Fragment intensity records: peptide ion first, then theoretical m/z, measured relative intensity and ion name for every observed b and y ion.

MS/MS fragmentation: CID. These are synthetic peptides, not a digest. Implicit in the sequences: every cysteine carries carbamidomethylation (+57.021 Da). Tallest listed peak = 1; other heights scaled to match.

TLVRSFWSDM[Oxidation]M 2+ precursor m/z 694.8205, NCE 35
215.139,"0.030" (b2)
279.174,"0.020" (b5^2)
297.094,"0.150" (y2)
314.207,"0.030" (b3)
352.708,"0.010" (b6^2)
412.121,"0.100" (y3)
445.748,"0.030" (b7^2)
470.309,"0.200" (b4)
489.264,"0.020" (b8^2)
499.153,"0.380" (y4)
538.220,"0.010" (y8^2)
546.777,"0.110" (b9^2)
557.341,"0.100" (b5)
587.755,"0.150" (y9^2)
620.295,"0.480" (b10^2)
685.232,"0.530" (y5)
704.409,"0.390" (b6)
832.300,"0.070" (y6)
890.488,"1.000" (b7)
919.332,"0.170" (y7)
977.520,"0.210" (b8)
1075.434,"0.130" (y8)
1092.547,"0.220" (b9)
1174.502,"0.150" (y9)
1239.583,"0.050" (b10)

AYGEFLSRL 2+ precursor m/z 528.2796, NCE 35
235.108,"0.120" (b2)
288.203,"0.060" (y2)
292.129,"0.030" (b3)
375.235,"0.240" (y3)
421.172,"0.160" (b4)
462.732,"1.000" (b8^2)
488.319,"0.180" (y4)
492.761,"0.050" (y8^2)
568.240,"0.070" (b5)
635.388,"0.300" (y5)
681.324,"0.120" (b6)
764.430,"0.040" (y6)
768.356,"0.030" (b7)
821.452,"0.430" (y7)
924.457,"0.120" (b8)

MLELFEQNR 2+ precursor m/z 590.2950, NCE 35
175.119,"0.010" (y1)
245.132,"0.290" (b2)
289.162,"0.120" (y2)
347.169,"0.040" (y5^2)
374.174,"0.450" (b3)
417.220,"0.250" (y3)
468.233,"0.100" (y7^2)
487.258,"0.350" (b4)
524.775,"0.070" (y8^2)
546.263,"0.620" (y4)
634.327,"0.230" (b5)
693.331,"1.000" (y5)
763.370,"0.140" (b6)
806.416,"0.610" (y6)
891.428,"0.090" (b7)
935.458,"0.720" (y7)
1005.471,"0.040" (b8)
1048.542,"0.050" (y8)

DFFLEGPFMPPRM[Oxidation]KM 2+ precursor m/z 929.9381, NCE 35
410.171,"0.110" (b3)
523.255,"0.050" (b4)
581.290,"0.020" (y4)
604.293,"0.070" (y10^2)
652.298,"0.060" (b5)
668.814,"0.050" (y11^2)
678.343,"0.040" (y5)
709.319,"0.050" (b6)
725.356,"0.080" (y12^2)
775.395,"1.000" (y6)
798.890,"0.090" (y13^2)
806.372,"0.020" (b7)
855.413,"0.030" (b14^2)
872.425,"0.230" (y14^2)
906.436,"0.120" (y7)
953.440,"0.130" (b8)
1053.504,"0.020" (y8)
1084.481,"0.250" (b9)
1150.557,"0.220" (y9)
1207.578,"0.400" (y10)
1336.621,"0.110" (y11)
1434.688,"0.010" (b12)
1449.705,"0.020" (y12)

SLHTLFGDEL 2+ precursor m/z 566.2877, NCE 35
261.145,"0.080" (y2)
338.182,"0.040" (b3)
376.171,"0.040" (y3)
433.193,"0.160" (y4)
436.219,"0.120" (b8^2)
439.230,"0.020" (b4)
500.740,"1.000" (b9^2)
522.772,"0.010" (y9^2)
552.314,"0.230" (b5)
580.261,"0.220" (y5)
693.345,"0.020" (y6)
699.382,"0.420" (b6)
756.404,"0.090" (b7)
794.393,"0.040" (y7)
871.431,"0.310" (b8)
931.452,"0.030" (y8)
1000.473,"0.520" (b9)

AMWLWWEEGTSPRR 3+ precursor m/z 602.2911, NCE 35
175.119,"0.010" (y1)
203.085,"0.030" (b2)
389.164,"0.090" (b3)
401.712,"0.010" (y7^2)
466.233,"0.050" (y8^2)
502.248,"0.090" (b4)
559.273,"0.100" (y9^2)
652.313,"0.320" (y10^2)
688.328,"0.040" (b5)
708.855,"0.320" (y11^2)
802.417,"1.000" (y7)
867.414,"0.010" (y13^2)

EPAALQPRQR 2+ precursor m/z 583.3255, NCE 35
303.178,"0.010" (y2)
434.759,"0.020" (y7^2)
470.278,"0.030" (y8^2)
496.270,"0.020" (b9^2)
518.804,"1.000" (y9^2)
556.331,"0.040" (y4)
684.390,"0.010" (y5)
863.473,"0.010" (b8)
991.532,"0.020" (b9)